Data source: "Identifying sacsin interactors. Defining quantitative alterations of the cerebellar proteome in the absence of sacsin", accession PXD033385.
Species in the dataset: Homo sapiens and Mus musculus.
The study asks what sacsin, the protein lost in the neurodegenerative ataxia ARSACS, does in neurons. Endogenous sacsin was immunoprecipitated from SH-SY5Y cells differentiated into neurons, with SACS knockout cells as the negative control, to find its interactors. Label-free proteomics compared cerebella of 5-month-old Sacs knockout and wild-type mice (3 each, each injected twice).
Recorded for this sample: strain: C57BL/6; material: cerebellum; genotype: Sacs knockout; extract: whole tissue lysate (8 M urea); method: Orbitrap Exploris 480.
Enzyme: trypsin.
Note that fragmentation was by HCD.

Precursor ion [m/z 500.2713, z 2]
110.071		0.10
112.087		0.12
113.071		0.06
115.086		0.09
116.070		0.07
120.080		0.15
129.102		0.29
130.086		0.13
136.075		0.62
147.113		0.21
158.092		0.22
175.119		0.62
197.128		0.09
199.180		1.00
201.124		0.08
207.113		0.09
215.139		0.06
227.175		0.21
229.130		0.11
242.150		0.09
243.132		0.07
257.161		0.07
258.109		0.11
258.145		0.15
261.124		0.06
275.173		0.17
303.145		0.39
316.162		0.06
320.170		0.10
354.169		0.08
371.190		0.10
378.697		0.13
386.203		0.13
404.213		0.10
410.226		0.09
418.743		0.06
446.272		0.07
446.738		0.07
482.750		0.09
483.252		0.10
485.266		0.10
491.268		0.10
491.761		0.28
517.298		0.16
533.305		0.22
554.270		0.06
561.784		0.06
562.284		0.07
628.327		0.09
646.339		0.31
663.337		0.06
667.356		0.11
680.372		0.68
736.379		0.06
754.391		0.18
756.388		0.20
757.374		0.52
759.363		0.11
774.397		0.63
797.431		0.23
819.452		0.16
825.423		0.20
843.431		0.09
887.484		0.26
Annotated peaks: 175.119: y1; 446.272: y4; 533.305: y5; 680.372: y6; 418.743: y7^2; 320.170: b2; 554.270: b4; 667.356: b5; 754.391: b6; 825.423: b7; 158.092: y1-NH3; 229.130: y2-NH3; 316.162: y3-NH3; 663.337: y6-NH3; 819.452: y7-NH3; 410.226: y7-NH3^2; 303.145: b2-NH3; 736.379: b6-H2O; 404.213: b7-H2O^2; 797.431: a7; 491.268: precursor-H2O^2; 491.761: precursor-NH3^2; 201.124: SL internal; 112.087: Imm-R-NH3; 120.080: Imm-F; 136.075: Imm-Y
Top hit: YRFSLSAR
Probability: 99%
Mods: none
Molecular formula: C45H70N14O12
Monoisotopic mass: 998.5298 Da
Precursor error: -1.7 ppm
Intensity explained: 44%
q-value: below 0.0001
From protein: Neurofascin (Nfasc, Q810U3)
Residues: 896-903
Species: Mus musculus
Precursor neutral mass: 998.528 Da